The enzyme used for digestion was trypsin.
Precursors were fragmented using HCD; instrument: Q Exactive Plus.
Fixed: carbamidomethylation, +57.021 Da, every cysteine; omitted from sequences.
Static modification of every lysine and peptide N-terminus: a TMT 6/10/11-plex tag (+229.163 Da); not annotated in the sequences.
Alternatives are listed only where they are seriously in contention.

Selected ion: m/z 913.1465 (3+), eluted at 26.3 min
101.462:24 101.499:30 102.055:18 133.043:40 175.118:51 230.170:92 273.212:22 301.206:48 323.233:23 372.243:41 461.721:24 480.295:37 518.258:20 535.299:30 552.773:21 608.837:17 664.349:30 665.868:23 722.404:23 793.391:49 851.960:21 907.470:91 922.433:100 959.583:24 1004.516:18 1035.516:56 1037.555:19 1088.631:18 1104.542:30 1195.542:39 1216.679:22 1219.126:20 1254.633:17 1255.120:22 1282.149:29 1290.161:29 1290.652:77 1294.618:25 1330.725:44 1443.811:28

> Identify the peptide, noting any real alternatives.
AAYEEELCVLNQENAELKR (prob. 99%)

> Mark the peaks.
immonium E	102.055
immonium C(cam)	133.043
y1	175.118
cleaved tag	230.170
a1	273.212
b1	301.206
y3 2+	323.233
b2	372.243
y6 2+	480.295
b3	535.299
y8 2+	608.837
b4	664.349
y9 2+	665.868
y10 2+	722.404
b5	793.391
y12 2+	851.960
prec-NH3 3+	907.470
b6	922.433
y6	959.583
b7	1035.516
y7	1088.631
b8	1195.542
y8	1216.679
y18 2+	1219.126
b18 2+	1282.149
b9	1294.618
y9	1330.725
y10	1443.811

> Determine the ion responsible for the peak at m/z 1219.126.
m/z 1219.126 is assigned as y18 2+, that is, the last 18 residues (AYEEELCVLNQENAELKR), charge 2+.